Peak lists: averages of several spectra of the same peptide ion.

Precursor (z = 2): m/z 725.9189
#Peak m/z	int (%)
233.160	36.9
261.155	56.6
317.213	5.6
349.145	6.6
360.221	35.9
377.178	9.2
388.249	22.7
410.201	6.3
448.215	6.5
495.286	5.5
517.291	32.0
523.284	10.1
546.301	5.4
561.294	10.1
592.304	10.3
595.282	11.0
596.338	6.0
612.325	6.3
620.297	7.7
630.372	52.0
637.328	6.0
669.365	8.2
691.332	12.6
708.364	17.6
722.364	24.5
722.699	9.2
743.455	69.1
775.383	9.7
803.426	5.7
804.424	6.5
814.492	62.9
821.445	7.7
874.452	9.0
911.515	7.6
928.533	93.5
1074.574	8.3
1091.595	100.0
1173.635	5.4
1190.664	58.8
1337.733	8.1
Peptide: IFVYNALLEALGK
Chance of being right: 99%
Other contenders: none found
Modified residues: none; Calculated mass: 1449.8232 Da; Share of listed intensity explained: 89%; Bonds covered: 10 of 12
Annotated peaks: y10 (1091.595), y9 (928.533), y7 (743.455), y8 (814.492), y11 (1190.664), b2 (261.155), y6 (630.372), a2 (233.160), b3 (360.221), y5 (517.291), y4 (388.249), b6 (708.364), b6-NH3 (691.332), b4 (523.284), int. VYN (377.178), y10-NH3 (1074.574), y12++ (669.365), y12 (1337.733), b7 (821.445), b5-NH3 (620.297), y9-NH3 (911.515), int. YNA (349.145), int. VYNA (448.215), b7-NH3 (804.424), int. FVY (410.201), b5 (637.328), b7-H2O (803.426), y3 (317.213), a4 (495.286), y10++ (546.301), y11-NH3 (1173.635)

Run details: The sample originates from Zea mays. Frag. method: CID.